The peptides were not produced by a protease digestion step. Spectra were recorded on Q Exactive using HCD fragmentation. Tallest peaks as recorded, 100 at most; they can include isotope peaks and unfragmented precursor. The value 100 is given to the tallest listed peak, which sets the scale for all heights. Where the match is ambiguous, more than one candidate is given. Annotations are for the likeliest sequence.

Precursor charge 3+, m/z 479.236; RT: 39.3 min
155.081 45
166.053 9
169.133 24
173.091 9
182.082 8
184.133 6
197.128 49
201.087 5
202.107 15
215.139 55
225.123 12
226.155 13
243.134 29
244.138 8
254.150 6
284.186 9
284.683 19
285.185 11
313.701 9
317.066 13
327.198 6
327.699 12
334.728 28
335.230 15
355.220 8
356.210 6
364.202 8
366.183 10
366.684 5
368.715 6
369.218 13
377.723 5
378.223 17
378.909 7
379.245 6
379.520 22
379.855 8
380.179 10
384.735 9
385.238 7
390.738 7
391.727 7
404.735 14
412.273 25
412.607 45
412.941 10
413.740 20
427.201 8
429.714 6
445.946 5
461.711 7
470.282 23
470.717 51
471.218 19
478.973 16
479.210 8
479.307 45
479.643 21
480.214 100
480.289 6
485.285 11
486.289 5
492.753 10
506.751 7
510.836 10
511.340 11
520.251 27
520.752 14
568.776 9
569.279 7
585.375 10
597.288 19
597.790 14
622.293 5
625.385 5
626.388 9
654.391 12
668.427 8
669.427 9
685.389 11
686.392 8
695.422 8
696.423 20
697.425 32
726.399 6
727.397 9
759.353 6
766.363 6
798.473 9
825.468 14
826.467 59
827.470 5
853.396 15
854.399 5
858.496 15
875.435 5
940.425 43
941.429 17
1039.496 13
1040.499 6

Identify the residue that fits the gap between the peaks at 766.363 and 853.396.
Gap: 87.033 | Match: serine (S) | Residue mass: 87.032

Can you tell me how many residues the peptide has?
The peptide has 13 residues.

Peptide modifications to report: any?
None to report.

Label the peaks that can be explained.
mz,ion
182.082,y_1+ +Y
766.363,y_6+
853.396,y_7+ +S
427.201,y_7++
940.425,y_8+ +S
470.717,y_8++
1039.496,y_9+ +V
520.251,y_9++
568.776,y_10++ +P
379.520,y_10+++
597.288,y_11++ +G
243.134,b_2+ +EI
461.711,y_8-H2O++
225.123,b_2-H2O+
215.139,a_2+
254.150,int GPV
244.138,b_2+ iso1
379.855,y_10+++ iso1
471.218,y_8++ iso1
520.752,y_9++ iso1
569.279,y_10++ iso1
597.790,y_11++ iso1
854.399,y_7+ iso1
941.429,y_8+ iso1
1040.499,y_9+ iso1

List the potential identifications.
EIGPVSSSRFGHY
Posterior probability: 0.99
Runners-up: -